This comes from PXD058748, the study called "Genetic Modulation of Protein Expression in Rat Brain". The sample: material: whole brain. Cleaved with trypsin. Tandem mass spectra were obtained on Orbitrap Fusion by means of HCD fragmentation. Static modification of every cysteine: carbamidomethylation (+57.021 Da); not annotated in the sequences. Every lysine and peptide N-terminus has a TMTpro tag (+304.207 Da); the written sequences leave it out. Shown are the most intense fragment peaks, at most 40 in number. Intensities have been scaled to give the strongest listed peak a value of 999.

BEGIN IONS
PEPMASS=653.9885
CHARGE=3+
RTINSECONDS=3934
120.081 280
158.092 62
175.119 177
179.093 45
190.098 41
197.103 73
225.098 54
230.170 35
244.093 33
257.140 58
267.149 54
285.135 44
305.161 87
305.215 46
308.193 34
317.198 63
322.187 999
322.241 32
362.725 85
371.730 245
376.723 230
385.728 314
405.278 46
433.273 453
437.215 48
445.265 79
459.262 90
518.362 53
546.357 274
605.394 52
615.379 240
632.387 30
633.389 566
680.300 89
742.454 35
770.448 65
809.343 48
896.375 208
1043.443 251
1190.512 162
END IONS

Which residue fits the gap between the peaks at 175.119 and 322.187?
The interval measures 147.068 and matches phenylalanine (F), residue mass 147.068.

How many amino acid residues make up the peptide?
Length: 13 residues.

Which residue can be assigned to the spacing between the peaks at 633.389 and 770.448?
The gap is 137.059, which matches histidine (H), residue mass 137.059.

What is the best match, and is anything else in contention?
QISHFFSENEDFR
Assignment confidence: 99%

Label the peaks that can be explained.
322.187,y2
633.389,b3
433.273,b1
385.728,b4++
120.081,F immonium
546.357,b2
1043.443,y8
615.379,b3-H2O
376.723,b4-H2O++
896.375,y7
175.119,y1
1190.512,y9
459.262,b5++
680.300,y5
305.161,y2-NH3
197.103,internal-SH-CO
770.448,b4
158.092,y1-NH3
257.140,internal-HF-CO
225.098,internal-SH
518.362,a2
605.394,a3
437.215,y3
809.343,y6
405.278,a1
305.215,whole tag
285.135,internal-HF
742.454,a4
244.093,internal-EN

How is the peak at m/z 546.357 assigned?
Peak m/z 546.357 -> b2: the first 2 residues (QI), charge 1+.

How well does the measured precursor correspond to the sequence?
Error -0.5 ppm vs. calculated m/z 653.9889.

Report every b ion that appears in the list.
b1, b2, b3, b4 and b5.